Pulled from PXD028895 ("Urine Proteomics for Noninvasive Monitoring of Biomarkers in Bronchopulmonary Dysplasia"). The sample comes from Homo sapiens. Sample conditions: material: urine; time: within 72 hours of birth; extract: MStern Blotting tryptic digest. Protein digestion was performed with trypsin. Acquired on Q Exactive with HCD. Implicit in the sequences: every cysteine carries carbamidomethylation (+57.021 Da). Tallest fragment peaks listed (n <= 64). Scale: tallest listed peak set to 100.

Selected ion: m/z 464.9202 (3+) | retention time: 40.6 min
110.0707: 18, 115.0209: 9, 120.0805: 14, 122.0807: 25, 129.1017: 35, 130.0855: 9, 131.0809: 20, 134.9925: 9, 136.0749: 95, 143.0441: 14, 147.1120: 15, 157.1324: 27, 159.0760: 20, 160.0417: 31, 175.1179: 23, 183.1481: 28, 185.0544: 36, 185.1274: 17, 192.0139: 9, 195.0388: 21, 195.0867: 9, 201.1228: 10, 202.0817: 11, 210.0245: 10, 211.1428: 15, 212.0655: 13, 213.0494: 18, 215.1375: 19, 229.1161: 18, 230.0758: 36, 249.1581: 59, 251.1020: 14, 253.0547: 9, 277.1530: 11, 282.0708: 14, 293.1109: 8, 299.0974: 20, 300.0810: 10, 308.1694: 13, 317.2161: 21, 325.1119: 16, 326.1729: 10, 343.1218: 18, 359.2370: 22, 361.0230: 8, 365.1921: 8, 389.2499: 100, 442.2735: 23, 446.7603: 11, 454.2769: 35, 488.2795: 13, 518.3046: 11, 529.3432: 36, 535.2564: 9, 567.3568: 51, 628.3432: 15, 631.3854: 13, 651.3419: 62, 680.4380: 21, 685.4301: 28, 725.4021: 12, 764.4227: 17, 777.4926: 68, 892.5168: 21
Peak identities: 147.1120 is y1 +K, 317.2161 is y3 +GL, 454.2769 is y4 +H, 567.3568 is y5 +I, 680.4380 is y6 +I, 777.4926 is y7 +P, 389.2499 is y7(2+), 892.5168 is y8 +D, 446.7603 is y8(2+), 230.0758 is b2 +DN, 129.1017 is y1-18, 130.0855 is y1-17, 212.0655 is b2-18, 213.0494 is b2-17, 299.0974 is b3-18, 300.0810 is b3-17, 202.0817 is a2, 308.1694 is IHG internal, 518.3046 is PIIHG internal, 631.3854 is PIIHGL internal, 110.0707 is imm H
Sequence: DNSALDPIIHGLK [0.99]
PTMs: none
Calculated monoisotopic mass: 1391.7409 Da
Explained intensity: 38%
Bonds covered: 8 of 12
Source protein: Receptor-type tyrosine-protein phosphatase gamma (PTPRG, P23470)
Position in protein: 210-222
Organism: Homo sapiens
Measured neutral mass: 1391.739 Da